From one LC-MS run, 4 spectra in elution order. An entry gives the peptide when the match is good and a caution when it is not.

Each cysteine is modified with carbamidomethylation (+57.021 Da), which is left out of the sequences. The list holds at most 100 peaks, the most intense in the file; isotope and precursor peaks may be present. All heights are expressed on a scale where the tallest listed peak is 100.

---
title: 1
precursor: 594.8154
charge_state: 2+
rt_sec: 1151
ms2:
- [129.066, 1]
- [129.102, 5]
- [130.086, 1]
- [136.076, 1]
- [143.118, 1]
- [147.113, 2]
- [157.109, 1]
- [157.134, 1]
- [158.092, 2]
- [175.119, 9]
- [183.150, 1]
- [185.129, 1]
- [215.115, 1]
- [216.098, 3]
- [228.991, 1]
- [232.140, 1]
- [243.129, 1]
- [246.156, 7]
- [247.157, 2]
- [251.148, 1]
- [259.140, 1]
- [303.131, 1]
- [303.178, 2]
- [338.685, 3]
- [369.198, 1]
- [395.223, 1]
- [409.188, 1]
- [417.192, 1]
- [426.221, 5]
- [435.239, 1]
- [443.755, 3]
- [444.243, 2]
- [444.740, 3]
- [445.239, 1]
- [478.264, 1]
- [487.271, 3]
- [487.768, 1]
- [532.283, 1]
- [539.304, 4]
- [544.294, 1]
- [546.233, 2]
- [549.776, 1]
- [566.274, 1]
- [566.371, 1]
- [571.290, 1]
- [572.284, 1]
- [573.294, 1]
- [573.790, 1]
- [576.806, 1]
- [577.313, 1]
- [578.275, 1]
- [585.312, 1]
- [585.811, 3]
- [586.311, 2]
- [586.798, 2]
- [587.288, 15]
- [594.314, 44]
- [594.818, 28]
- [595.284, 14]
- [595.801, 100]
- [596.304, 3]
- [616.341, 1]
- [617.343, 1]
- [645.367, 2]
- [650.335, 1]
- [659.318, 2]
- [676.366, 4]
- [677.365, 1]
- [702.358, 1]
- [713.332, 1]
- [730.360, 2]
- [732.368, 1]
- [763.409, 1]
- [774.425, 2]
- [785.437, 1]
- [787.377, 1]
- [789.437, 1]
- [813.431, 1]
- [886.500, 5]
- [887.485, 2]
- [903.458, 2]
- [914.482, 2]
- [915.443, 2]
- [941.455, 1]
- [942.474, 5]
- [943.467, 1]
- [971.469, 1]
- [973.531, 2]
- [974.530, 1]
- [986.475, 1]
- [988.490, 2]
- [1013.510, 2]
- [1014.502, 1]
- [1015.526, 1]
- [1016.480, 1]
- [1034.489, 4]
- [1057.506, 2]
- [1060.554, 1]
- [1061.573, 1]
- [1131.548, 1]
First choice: TNSPLHIGHGR [99%]
Mods: none
Intensity explained: 24%
Bonds covered: 10 of 10
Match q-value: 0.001
Observed mass: 1187.616 Da
Specificity: one end was not made by the enzyme
Peaks accounted for:
157.11 → y(1)-H2O
158.09 → y(1)-NH3
175.12 → y(1)
215.12 → y(2)-NH3
216.10 → b(2)
232.14 → y(2)
303.13 → b(3)
338.69 → y(6) 2+
369.20 → y(3)
395.22 → y(7) 2+
409.19 → y(4)-NH3
426.22 → y(4)
435.24 → y(8)-NH3 2+
443.76 → y(8) 2+
478.26 → y(9)-H2O 2+
487.27 → y(9) 2+
539.30 → y(5)
544.29 → y(10) 2+
585.81 → prec-H2O 2+
586.31 → prec-H2O 2+ isotope
594.82 → prec 2+
676.37 → y(6)
677.37 → y(6) isotope
763.41 → b(7)
789.44 → y(7)
886.50 → y(8)
973.53 → y(9)
974.53 → y(9) isotope

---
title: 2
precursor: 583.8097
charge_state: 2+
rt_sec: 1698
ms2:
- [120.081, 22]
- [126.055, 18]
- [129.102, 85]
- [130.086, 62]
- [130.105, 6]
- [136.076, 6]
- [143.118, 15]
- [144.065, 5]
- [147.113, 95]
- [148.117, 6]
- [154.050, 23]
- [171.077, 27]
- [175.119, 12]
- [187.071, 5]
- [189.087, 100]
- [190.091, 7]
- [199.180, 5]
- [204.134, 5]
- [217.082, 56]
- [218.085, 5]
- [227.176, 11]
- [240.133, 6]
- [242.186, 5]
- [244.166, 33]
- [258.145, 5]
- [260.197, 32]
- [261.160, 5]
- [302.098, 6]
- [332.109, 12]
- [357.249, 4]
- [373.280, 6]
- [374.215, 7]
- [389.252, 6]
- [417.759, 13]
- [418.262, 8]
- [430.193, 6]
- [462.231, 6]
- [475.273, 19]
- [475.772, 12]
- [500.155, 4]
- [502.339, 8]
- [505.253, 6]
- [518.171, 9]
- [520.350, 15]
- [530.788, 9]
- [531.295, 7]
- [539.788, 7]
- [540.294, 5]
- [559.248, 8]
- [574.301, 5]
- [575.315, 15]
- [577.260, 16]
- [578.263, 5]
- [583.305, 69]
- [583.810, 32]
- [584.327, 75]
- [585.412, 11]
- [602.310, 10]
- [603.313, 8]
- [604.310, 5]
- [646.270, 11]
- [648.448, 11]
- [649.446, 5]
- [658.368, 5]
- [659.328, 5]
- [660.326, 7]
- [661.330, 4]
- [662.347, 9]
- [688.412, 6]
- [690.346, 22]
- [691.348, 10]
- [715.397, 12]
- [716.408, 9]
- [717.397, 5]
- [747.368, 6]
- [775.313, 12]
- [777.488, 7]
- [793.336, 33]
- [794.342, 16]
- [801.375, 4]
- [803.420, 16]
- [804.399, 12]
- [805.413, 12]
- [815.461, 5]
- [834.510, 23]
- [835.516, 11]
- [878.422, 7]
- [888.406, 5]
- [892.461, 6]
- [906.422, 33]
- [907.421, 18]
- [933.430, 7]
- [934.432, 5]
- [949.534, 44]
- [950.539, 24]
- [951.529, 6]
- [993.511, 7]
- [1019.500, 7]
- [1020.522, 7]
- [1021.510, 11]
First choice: SEDGEKFIIK isolated at M+1 [99%]
Mods: none
Intensity explained: 59%
Bonds covered: 9 of 9
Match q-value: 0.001
Observed mass: 1165.605 Da (M+1 peak)
Peaks accounted for:
120.08 → F immonium
129.10 → y(1)-H2O
130.09 → y(1)-NH3
130.11 → y(1)-H2O isotope
147.11 → y(1)
148.12 → y(1) isotope
187.07 → int. GE
189.09 → a(2)
190.09 → a(2) isotope
199.18 → int. II-CO
217.08 → b(2)
218.09 → b(2) isotope
227.18 → int. II
240.13 → int. EK-H2O
242.19 → y(2)-H2O
258.15 → int. EK
260.20 → y(2)
261.16 → int. FI
302.10 → int. EDG
332.11 → b(3)
373.28 → y(3)
389.25 → y(6) 2+
417.76 → y(7) 2+
418.26 → y(7) 2+ isotope
430.19 → int. DGEK
475.27 → y(8) 2+
475.77 → y(8) 2+ isotope
502.34 → y(4)-H2O
518.17 → b(5)
520.35 → y(4)
530.79 → y(9)-H2O 2+
539.79 → y(9) 2+
540.29 → y(9) 2+ isotope
574.30 → prec-H2O 2+
646.27 → b(6)
648.45 → y(5)
649.45 → y(5) isotope
777.49 → y(6)
793.34 → b(7)
794.34 → b(7) isotope
834.51 → y(7)
835.52 → y(7) isotope
878.42 → a(8)
888.41 → b(8)-H2O
906.42 → b(8)
907.42 → b(8) isotope
949.53 → y(8)
950.54 → y(8) isotope
1019.50 → b(9)

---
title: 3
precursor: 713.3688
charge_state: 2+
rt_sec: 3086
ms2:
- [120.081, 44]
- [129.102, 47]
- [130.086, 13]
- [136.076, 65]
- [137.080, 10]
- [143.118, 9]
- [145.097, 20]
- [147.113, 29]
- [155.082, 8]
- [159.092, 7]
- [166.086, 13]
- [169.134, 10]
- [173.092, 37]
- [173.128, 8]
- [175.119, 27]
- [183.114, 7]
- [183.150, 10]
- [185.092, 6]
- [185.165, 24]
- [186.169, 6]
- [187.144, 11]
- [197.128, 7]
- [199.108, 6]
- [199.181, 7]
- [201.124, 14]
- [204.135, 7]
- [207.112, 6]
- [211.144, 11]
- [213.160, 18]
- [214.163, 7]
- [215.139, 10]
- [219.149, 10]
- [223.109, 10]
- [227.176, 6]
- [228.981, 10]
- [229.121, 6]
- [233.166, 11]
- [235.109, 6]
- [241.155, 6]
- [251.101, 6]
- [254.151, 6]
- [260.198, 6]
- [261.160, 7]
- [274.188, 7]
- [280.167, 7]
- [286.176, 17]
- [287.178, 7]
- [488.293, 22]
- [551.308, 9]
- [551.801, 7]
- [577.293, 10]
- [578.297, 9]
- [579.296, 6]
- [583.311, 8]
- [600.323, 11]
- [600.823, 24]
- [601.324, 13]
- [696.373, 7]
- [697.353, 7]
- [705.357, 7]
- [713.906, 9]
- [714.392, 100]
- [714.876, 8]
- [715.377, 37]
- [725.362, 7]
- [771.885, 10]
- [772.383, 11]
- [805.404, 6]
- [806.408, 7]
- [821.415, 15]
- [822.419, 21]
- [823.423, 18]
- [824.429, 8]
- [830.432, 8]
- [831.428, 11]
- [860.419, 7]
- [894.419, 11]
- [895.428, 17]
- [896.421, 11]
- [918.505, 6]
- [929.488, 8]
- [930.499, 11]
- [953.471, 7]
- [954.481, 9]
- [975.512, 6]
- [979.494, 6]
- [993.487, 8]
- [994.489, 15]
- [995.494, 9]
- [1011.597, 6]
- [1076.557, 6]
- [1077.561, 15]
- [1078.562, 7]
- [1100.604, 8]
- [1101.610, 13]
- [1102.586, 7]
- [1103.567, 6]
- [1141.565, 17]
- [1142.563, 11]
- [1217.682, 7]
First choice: TAIFVDM[Oxidation]GDTLVK [85%] or something else [15%]
Mods: oxidation on M7
Intensity explained: 20%
Bonds covered: 5 of 12
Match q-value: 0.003
Observed mass: 1424.723 Da
Specificity: one end was not made by the enzyme
Peaks accounted for:
120.08 → F immonium
129.10 → y(1)-H2O
130.09 → y(1)-NH3
145.10 → a(2)
147.11 → y(1)
155.08 → b(2)-H2O
173.09 → b(2)
286.18 → b(3)
287.18 → b(3) isotope
894.42 → y(8)
929.49 → y(9)-CH4SO
993.49 → y(9)
1076.56 → y(10)-CH4SO

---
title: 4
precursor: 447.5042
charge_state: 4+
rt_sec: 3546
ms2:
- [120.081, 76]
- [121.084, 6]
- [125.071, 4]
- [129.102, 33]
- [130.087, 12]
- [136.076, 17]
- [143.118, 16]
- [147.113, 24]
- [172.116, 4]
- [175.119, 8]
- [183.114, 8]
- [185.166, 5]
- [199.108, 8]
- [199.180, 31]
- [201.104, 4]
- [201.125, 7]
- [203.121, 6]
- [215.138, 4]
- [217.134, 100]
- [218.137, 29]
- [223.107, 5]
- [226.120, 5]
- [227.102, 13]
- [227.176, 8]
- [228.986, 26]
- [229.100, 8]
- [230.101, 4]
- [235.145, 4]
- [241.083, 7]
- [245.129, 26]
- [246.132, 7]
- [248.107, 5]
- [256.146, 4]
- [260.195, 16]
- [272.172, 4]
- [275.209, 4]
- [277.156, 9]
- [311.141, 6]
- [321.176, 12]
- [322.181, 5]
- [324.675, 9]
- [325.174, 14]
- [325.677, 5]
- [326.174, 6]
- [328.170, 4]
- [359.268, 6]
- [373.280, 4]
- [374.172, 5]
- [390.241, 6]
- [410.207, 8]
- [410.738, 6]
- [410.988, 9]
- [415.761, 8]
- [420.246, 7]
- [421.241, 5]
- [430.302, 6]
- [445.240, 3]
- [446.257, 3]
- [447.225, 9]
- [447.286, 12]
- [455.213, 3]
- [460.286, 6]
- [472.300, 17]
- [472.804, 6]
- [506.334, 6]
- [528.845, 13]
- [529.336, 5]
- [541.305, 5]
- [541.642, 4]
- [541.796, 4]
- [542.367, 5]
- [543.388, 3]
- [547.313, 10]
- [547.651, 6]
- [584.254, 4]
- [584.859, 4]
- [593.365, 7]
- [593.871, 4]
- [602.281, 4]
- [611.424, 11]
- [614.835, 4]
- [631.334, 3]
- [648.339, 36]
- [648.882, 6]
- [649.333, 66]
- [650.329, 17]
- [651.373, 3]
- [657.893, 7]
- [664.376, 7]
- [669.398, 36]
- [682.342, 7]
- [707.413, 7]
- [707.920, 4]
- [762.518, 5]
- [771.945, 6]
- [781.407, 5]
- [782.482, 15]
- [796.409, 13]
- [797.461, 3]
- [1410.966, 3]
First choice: FPEVEE[Methyl]VLKEIANKK [55%] or FPEVEEVLK[Methyl]EIANKK [10%] or something else [35%]
Observed mass: 1785.988 Da
Peaks accounted for, taking the likeliest candidate:
120.08 → F immonium
121.08 → F immonium isotope
129.10 → y(1)-H2O
130.09 → y(1)-NH3
147.11 → y(1)
217.13 → a(2)
218.14 → a(2) isotope
245.13 → b(2)
246.13 → b(2) isotope
275.21 → y(2)
326.17 → int. PEV
374.17 → b(3)
410.74 → y(14) 4+
410.99 → y(14) 4+ isotope
415.76 → y(7) 2+
455.21 → int. PEVE
460.29 → y(4)
472.30 → y(8) 2+
472.80 → y(8) 2+ isotope
547.31 → y(14) 3+
547.65 → y(14) 3+ isotope
584.86 → y(10)-NH3 2+
593.37 → y(10) 2+
593.87 → y(10) 2+ isotope
602.28 → b(5)
648.88 → y(11)-H2O 2+
657.89 → y(11) 2+
707.41 → y(12) 2+
707.92 → y(12) 2+ isotope
771.95 → y(13) 2+

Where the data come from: Conditions of this sample: organism: Metallosphaera javensis; material: whole cells; treatment: none (host monoculture). Protease for the digest: trypsin. MS2 spectra: HCD, acquired on Orbitrap Exploris 480.